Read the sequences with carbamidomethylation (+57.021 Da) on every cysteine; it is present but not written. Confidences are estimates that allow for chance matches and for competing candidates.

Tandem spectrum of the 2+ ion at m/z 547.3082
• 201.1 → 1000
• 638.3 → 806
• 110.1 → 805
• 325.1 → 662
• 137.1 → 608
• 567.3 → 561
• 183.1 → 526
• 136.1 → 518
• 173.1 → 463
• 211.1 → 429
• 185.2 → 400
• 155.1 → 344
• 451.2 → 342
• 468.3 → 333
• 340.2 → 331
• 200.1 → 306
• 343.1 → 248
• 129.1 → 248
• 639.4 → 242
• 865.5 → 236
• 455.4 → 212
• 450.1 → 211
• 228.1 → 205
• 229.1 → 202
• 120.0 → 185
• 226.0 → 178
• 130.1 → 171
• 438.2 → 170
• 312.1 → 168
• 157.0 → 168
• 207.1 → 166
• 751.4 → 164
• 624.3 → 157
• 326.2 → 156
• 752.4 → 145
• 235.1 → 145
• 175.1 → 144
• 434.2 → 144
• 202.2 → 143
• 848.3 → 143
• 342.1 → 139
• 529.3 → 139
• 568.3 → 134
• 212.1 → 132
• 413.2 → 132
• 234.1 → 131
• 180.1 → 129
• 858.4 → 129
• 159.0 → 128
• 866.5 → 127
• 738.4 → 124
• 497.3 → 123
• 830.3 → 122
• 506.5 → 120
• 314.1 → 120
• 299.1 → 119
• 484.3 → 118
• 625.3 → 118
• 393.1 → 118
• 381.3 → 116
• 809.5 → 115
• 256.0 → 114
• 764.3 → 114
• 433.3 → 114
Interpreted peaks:
ion	m/z
y1	155.1
y2	226.0
y3	340.2
y4	468.3
y5	567.3
y6	638.3
y7	751.4
y8	865.5
y8++	433.3
b2	229.1
b3	343.1
y1-H2O	137.1
y4-NH3	451.2
b2-H2O	211.1
b3-H2O	325.1
b4-H2O	438.2
a2	201.1
y5 isotope	568.3
y6 isotope	639.4
y8 isotope	866.5
Putative peptide: EVNLAVQNAK[+8.0142]
Reliability: 0.99
Formula: C40[13C]6H80N12[15N]2O16
Calculated monoisotopic mass: 1092.6019 Da
Precursor mass error: -0.0 ppm
Source protein: 4-trimethylaminobutyraldehyde dehydrogenase (ALDH9A1, P49189)
Neutral mass: 1092.602 Da
Residues the ladder does not order: E1-V2

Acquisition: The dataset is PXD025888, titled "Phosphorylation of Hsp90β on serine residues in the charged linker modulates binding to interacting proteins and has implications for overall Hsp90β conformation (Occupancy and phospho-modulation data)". organism=Homo sapiens. MS instrument: Orbitrap Fusion. MS2 resolution: low (0.5 m/z tolerance).